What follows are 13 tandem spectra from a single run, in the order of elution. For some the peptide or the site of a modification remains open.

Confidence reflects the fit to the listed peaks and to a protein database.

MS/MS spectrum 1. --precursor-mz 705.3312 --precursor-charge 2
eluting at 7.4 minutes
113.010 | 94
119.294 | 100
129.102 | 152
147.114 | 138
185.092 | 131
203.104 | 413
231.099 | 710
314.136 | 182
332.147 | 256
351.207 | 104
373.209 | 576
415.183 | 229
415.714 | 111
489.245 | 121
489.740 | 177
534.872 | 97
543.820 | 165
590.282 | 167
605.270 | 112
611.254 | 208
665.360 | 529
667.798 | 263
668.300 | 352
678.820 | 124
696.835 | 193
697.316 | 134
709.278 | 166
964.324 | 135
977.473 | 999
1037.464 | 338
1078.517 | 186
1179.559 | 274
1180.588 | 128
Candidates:
* TETTP[Oxidation]YGRDPEK (speculative)
Fragment assignments:
  129.102 y1-H2O
  147.114 y1
  203.104 a2
  231.099 b2
  314.136 b3-H2O
  332.147 b3
  373.209 y3
  415.183 b4-H2O
  489.245 y8(2+)
  590.282 y10(2+)
  605.270 int P[Oxidation]YGRD
  977.473 y8
  1037.464 b9
  1078.517 y9
  1179.559 y10

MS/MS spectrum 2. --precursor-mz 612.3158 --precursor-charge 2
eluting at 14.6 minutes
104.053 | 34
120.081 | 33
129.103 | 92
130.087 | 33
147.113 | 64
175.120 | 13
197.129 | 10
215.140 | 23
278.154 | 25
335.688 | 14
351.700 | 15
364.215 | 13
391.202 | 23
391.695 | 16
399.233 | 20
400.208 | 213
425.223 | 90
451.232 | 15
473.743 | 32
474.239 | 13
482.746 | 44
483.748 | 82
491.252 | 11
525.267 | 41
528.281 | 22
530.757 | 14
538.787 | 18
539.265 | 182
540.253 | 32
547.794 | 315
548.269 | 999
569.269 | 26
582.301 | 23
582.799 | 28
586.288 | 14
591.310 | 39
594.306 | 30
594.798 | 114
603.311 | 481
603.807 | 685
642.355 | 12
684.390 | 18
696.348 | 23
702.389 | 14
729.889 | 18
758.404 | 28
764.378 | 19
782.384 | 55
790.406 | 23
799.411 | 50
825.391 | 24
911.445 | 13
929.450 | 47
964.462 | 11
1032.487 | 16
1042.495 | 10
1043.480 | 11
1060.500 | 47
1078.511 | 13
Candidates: none found

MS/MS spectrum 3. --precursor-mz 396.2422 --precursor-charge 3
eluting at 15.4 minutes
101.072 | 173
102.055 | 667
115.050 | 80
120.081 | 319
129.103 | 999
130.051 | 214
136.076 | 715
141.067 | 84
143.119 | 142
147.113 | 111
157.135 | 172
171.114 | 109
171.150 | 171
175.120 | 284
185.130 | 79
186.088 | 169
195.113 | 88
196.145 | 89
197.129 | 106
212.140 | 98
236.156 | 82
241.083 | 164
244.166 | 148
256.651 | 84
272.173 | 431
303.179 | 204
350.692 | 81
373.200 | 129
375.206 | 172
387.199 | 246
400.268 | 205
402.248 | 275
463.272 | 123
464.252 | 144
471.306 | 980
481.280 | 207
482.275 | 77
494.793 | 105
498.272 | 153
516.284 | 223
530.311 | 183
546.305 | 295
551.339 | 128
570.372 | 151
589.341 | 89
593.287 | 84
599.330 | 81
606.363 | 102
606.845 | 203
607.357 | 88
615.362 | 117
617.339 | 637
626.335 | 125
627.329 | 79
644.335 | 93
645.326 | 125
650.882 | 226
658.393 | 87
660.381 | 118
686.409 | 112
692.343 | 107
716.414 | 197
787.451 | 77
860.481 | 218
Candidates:
* FRLEAVAKPR (firm)
Error: +5.5 ppm
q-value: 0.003
Fragment assignments:
  102.055 imm(E)
  120.081 imm(F)
  175.120 y1
  236.156 y4(2+)
  272.173 y2
  400.268 y3
  471.306 y4
  546.305 b4
  570.372 y5
  599.330 b5-H2O
  617.339 b5
  716.414 b6
  787.451 b7

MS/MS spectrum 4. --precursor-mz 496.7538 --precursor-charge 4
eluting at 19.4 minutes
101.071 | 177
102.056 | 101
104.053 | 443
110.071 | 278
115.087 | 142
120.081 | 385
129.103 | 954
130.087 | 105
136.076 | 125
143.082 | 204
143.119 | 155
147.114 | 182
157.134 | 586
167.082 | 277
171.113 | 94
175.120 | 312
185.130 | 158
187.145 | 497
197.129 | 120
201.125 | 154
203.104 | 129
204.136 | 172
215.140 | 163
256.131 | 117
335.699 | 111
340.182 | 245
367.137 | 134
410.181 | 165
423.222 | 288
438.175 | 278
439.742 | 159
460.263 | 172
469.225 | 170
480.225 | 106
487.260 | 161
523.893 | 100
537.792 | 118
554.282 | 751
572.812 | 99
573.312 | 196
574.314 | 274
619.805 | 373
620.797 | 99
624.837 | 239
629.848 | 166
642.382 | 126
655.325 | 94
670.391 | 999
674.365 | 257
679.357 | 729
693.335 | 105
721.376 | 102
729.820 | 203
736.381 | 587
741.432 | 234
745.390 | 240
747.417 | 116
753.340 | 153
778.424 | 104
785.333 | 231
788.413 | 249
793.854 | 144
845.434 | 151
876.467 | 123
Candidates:
* M[Oxidation]KIAVDAMGGDHAPGEIVR via the M+1 peak (good)
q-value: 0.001
Fragment assignments:
  102.056 imm(E)
  104.053 imm(M)
  110.071 imm(H)
  175.120 y1
  335.699 y6(2+)
  367.137 int GGDH
  439.742 y8(2+)
  460.263 b4
  554.282 y11(2+)
  619.805 y12(2+)
  655.325 y13(2+)
  670.391 y6
  674.365 b6
  741.432 y7
  745.390 b7
  845.434 y17-H2O(2+)

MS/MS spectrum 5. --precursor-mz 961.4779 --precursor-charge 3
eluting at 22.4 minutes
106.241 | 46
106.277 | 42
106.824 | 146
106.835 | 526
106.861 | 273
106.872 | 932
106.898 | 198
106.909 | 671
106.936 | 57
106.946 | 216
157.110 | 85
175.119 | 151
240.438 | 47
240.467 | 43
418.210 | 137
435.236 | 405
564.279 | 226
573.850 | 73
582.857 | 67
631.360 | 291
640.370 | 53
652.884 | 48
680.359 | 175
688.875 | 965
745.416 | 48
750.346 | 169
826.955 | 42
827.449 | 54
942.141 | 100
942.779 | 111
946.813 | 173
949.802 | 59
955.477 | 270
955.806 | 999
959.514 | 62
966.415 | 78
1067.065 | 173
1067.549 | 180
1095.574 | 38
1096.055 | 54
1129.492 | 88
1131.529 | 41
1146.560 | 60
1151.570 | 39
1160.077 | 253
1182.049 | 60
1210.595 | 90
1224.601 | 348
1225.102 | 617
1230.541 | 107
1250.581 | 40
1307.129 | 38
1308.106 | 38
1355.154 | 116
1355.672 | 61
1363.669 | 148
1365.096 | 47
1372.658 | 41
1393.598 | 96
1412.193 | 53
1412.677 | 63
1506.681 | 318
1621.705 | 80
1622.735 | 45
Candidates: unassigned

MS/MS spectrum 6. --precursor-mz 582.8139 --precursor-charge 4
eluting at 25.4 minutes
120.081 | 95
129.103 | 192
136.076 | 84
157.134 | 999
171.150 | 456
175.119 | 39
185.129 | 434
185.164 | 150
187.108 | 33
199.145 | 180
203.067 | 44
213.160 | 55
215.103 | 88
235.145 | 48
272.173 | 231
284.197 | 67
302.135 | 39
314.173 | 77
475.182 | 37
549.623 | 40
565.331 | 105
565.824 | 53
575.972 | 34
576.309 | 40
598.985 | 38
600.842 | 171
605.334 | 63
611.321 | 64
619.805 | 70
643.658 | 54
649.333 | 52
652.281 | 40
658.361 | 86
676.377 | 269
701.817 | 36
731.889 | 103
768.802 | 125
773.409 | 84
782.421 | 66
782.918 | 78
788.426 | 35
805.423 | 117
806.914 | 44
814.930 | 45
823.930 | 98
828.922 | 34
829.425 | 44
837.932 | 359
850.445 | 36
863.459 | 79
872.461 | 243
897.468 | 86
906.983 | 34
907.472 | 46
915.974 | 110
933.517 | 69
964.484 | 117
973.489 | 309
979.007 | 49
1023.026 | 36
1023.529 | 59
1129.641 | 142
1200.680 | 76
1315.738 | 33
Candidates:
* AIVVDSPTT[Dehydrated]FDAPVKEPERFK (fair)
* AIVVDSPT[Dehydrated]TFDAPVKEPERFK (speculative)
Fragment assignments, assuming the first:
  120.081 imm(F)
  129.103 y1-H2O
  157.134 a2
  171.150 int VV-CO
  185.129 b2
  185.164 int IV-CO
  187.108 int VD-CO
  199.145 int VV
  203.067 int DS
  213.160 int IV
  215.103 int VD
  284.197 b3
  302.135 int VDS
  314.173 int VVD
  549.623 y14(3+)
  565.331 y9(2+)
  600.842 y10(2+)
  649.333 y17(3+)
  658.361 y11(2+)
  676.377 y5
  731.889 y12(2+)
  773.409 y13(2+)
  805.423 y6
  814.930 y14-H2O(2+)
  823.930 y14(2+)
  863.459 y15-H2O(2+)
  872.461 y15(2+)
  907.472 y16-NH3(2+)
  915.974 y16(2+)
  933.517 y7
  964.484 y17-H2O(2+)
  973.489 y17(2+)
  1023.026 y18(2+)
  1023.529 y18(2+) M+1
  1129.641 y9
  1200.680 y10

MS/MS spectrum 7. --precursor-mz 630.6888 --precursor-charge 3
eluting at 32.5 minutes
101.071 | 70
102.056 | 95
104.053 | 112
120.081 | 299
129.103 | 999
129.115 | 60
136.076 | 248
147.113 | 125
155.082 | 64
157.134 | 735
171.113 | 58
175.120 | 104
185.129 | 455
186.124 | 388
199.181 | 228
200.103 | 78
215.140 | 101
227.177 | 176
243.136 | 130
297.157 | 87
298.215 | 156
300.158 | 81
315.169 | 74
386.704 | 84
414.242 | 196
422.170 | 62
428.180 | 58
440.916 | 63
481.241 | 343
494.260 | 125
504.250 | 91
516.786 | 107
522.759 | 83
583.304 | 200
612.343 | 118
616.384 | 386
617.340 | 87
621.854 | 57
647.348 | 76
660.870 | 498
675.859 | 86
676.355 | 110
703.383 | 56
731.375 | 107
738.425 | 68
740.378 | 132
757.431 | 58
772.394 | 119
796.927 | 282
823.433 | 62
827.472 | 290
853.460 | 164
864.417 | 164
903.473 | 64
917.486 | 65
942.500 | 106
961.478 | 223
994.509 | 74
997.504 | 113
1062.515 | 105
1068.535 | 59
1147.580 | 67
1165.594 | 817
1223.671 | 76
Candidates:
* AIILEGKPAGSDW[Oxidation]YLLK (fair)
Fragment assignments:
  102.056 imm(E)
  129.103 y1-H2O
  136.076 imm(Y)
  147.113 y1
  157.134 a2
  185.129 b2
  297.157 int EGK-H2O
  298.215 b3
  300.158 int LEG
  315.169 int EGK
  428.180 int PAGSD
  583.304 y10(2+)
  647.348 y11(2+)
  675.859 y12(2+)
  676.355 y12(2+) M+1
  731.375 y13-H2O(2+)
  738.425 y5
  740.378 y13(2+)
  796.927 y14(2+)
  853.460 y6
  997.504 y8
  1068.535 y9
  1147.580 y10-H2O
  1165.594 y10

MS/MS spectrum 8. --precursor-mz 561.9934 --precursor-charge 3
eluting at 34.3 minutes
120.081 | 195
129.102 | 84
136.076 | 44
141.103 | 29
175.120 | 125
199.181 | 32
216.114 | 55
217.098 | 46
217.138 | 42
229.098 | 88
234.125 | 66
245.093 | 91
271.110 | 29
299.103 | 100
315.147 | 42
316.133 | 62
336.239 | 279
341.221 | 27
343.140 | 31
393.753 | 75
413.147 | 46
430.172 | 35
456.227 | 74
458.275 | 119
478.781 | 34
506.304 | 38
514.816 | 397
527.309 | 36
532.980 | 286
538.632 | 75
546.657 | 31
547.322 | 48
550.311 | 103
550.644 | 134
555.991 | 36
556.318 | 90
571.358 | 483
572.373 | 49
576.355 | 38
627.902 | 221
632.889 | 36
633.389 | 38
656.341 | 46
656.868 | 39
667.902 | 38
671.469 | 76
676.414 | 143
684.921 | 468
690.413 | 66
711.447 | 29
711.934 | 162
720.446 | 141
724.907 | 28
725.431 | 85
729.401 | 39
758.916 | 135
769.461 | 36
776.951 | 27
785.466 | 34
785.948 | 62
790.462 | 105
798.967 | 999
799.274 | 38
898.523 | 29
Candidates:
* N[Ammonia-loss]FANLLLEDVKIRR (fair)
* NFAN[Ammonia-loss]LLLEDVKIRR (speculative)
Fragment assignments, assuming the first:
  120.081 imm(F)
  175.120 y1
  217.098 a2
  245.093 b2
  299.103 b3-NH3
  316.133 b3
  336.239 y5(2+)
  341.221 int NLL
  393.753 y6(2+)
  413.147 b4-NH3
  430.172 b4
  458.275 y7(2+)
  506.304 y8-NH3(2+)
  514.816 y8(2+)
  555.991 p-H2O(3+)
  556.318 p-NH3(3+)
  571.358 y9(2+)
  627.902 y10(2+)
  656.341 b6
  671.469 y5
  676.414 y11-NH3(2+)
  684.921 y11(2+)
  711.934 y12-NH3(2+)
  720.446 y12(2+)
  785.466 y13-NH3(2+)
  898.523 y7-NH3

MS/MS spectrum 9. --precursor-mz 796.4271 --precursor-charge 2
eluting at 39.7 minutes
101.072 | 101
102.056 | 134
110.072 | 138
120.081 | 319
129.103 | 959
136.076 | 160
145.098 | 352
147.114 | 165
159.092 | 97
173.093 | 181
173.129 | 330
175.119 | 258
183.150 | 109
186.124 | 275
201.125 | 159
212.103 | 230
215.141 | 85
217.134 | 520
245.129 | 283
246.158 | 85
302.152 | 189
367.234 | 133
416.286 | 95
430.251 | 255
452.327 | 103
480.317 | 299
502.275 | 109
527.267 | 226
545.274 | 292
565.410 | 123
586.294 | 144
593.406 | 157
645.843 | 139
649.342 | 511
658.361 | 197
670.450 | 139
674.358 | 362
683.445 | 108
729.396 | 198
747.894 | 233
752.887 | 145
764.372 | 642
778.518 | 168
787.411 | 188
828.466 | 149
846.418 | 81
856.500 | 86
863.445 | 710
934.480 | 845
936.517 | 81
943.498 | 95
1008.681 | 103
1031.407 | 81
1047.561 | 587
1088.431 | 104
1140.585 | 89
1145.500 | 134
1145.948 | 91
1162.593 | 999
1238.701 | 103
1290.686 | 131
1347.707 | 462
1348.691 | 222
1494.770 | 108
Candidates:
* PFGKDLAVDFQQAR (good)
Error: +15.2 ppm
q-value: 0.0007
Fragment assignments:
  101.072 imm(Q)
  120.081 imm(F)
  175.119 y1
  186.124 int GK
  217.134 a2
  245.129 b2
  246.158 y2
  302.152 b3
  430.251 b4
  502.275 y4
  527.267 b5-H2O
  545.274 b5
  645.843 y11(2+)
  649.342 y5
  658.361 b6
  674.358 y12(2+)
  729.396 b7
  747.894 y13(2+)
  764.372 y6
  787.411 p-H2O(2+)
  828.466 b8
  846.418 y7-NH3
  863.445 y7
  934.480 y8
  943.498 b9
  1047.561 y9
  1162.593 y10
  1290.686 y11
  1347.707 y12
  1494.770 y13

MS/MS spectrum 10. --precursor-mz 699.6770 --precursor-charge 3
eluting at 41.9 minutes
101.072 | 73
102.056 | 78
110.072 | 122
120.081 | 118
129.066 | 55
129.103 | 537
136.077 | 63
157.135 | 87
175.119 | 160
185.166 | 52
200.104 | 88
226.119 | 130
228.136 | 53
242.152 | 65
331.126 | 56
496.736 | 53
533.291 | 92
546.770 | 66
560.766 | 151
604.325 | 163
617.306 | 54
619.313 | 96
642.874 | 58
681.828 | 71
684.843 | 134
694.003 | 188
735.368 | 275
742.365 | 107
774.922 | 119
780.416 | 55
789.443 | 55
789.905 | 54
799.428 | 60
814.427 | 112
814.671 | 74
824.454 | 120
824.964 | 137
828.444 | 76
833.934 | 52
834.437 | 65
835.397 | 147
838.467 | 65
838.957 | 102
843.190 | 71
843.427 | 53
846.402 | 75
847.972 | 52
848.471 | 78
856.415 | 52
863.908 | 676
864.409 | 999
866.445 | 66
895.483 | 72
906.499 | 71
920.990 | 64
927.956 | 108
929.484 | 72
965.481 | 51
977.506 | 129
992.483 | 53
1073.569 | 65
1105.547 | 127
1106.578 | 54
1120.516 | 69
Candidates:
* AGNKGWDAAVGAIEMANLMR and a sodium ion in place of a proton (+21.982 Da), position not fixed by the fragments (good)
Fragment assignments:
  101.072 a2
  102.056 imm(E)
  129.066 b2
  175.119 y1
  228.136 int NL
  242.152 int AAV
  496.736 b10(2+)
  533.291 y4
  560.766 b12(2+)
  604.325 y5
  617.306 b13(2+)
  681.828 b14(2+)
  694.003 p-NH3(3+)
  735.368 y6
  742.365 y14(2+)
  835.397 y15(2+)
  846.402 y7-H2O
  863.908 y16(2+)
  864.409 y7
  927.956 y17(2+)
  977.506 y8
  1105.547 y10
  1120.516 b12

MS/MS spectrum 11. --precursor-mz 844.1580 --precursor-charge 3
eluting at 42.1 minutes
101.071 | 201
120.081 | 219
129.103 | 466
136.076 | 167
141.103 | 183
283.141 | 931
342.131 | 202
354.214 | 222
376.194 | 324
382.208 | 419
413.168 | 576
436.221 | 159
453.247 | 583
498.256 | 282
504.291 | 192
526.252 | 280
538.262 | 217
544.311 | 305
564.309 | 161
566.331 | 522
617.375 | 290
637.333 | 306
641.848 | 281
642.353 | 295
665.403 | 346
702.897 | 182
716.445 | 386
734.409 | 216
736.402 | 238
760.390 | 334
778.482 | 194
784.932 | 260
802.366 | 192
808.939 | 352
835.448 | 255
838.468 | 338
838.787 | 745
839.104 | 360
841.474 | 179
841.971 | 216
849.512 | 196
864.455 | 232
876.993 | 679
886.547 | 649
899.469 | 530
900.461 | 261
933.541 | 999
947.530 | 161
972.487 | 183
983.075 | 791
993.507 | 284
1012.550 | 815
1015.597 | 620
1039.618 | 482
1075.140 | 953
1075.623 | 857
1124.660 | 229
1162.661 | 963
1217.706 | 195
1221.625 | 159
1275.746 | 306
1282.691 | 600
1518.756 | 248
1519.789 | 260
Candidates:
* PGQVALVIALTGKPGHYGVKPTAQK (good)
Error: +3.6 ppm
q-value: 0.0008
Fragment assignments:
  101.071 imm(Q)
  129.103 y1-H2O
  136.076 imm(Y)
  283.141 b3
  354.214 a4
  382.208 b4
  436.221 b5-NH3
  453.247 b5
  544.311 y5
  566.331 b6
  641.848 y12(2+)
  642.353 y12(2+) M+1
  665.403 b7
  734.409 y14(2+)
  778.482 b8
  784.932 y15(2+)
  838.468 p-NH3(3+)
  841.474 y16(2+)
  841.971 y16(2+) M+1
  849.512 b9
  876.993 y17(2+)
  933.541 y18(2+)
  983.075 y19(2+)
  1039.618 y20(2+)
  1075.140 y21(2+)
  1124.660 y22(2+)
  1282.691 y12

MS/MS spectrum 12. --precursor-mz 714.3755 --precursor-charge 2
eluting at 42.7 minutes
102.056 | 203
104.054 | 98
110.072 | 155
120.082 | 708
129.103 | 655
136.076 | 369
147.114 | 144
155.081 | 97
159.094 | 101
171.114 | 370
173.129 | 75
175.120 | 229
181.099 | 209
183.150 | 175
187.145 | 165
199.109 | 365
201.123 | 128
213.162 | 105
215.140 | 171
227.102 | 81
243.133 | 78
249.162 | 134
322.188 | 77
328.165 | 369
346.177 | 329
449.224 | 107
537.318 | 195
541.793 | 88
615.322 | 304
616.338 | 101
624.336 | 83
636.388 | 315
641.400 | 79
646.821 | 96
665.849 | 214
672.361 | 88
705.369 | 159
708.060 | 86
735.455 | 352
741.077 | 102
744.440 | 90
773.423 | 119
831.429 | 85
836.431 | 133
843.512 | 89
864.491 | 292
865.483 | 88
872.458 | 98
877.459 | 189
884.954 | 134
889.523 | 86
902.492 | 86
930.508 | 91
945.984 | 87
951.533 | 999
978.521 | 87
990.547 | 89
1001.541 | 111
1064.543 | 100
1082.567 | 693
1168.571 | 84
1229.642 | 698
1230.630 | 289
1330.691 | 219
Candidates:
* PTFMSEVVSKFR (firm)
Error: +6.0 ppm
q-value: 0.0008
Fragment assignments:
  102.056 imm(E)
  104.054 imm(M)
  120.082 imm(F)
  171.114 a2
  175.120 y1
  181.099 b2-H2O
  199.109 b2
  322.188 y2
  328.165 b3-H2O
  346.177 b3
  537.318 y4
  541.793 y9(2+)
  615.322 y10(2+)
  636.388 y5
  665.849 y11(2+)
  705.369 p-H2O(2+)
  735.455 y6
  864.491 y7
  951.533 y8
  1082.567 y9
  1229.642 y10
  1330.691 y11

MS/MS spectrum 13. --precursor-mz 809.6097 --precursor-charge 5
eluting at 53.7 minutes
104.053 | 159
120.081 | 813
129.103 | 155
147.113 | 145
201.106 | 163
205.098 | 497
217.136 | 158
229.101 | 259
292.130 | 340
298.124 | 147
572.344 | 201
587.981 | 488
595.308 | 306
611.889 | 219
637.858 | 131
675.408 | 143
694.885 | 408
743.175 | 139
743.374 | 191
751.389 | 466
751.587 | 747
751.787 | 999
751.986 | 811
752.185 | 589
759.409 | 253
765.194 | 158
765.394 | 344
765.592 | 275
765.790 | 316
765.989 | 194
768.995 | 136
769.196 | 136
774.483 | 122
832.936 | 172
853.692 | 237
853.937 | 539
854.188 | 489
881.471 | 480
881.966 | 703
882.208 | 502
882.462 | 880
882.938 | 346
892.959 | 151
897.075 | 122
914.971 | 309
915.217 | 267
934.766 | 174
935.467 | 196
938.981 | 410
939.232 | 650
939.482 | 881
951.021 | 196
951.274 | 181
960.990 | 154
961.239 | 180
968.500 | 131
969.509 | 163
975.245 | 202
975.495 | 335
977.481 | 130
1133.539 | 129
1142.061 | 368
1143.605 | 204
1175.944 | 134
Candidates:
* FGSPMITNDGVTIAREIELTDPFENMGAQLVKEVATK, carrying a sodium ion in place of a proton (+21.982 Da) at an undetermined site (tentative)
Fragment assignments:
  104.053 imm(M)
  120.081 imm(F)
  129.103 y1-H2O
  147.113 y1
  205.098 b2
  292.130 b3
  572.344 y11(2+)
  587.981 y16(3+)
  637.858 y12(2+)
  675.408 y6
  694.885 y13(2+)
  751.389 y34(5+)
  751.587 y34(5+) M+1
  751.787 y34(5+) M+2
  751.986 y34(5+) M+3
  759.409 y14(2+)
  774.483 y7
  832.936 y15(2+)
  881.471 y16(2+)
  881.966 y16(2+) M+1
  882.462 y16(2+) M+2
  938.981 y17(2+)
  939.482 y17(2+) M+1
  977.481 b18(2+)
  1133.539 b21-NH3(2+)
  1142.061 b21(2+)

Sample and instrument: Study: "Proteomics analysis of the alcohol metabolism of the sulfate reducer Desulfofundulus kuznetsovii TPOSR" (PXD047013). organism=Desulfofundulus sp. TPOSR. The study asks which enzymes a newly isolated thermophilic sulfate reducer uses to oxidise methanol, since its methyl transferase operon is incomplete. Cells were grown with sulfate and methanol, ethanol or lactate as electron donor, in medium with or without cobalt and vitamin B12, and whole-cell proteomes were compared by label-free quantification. Sample details: strain: TPOSR (DSM 110707); genome: GCF_011393055.1; material: cells; treatment: lactate (20 mM) as electron donor; time: mid-exponential phase. The enzyme used for digestion was trypsin. Instrument: Orbitrap Exploris 480, HCD.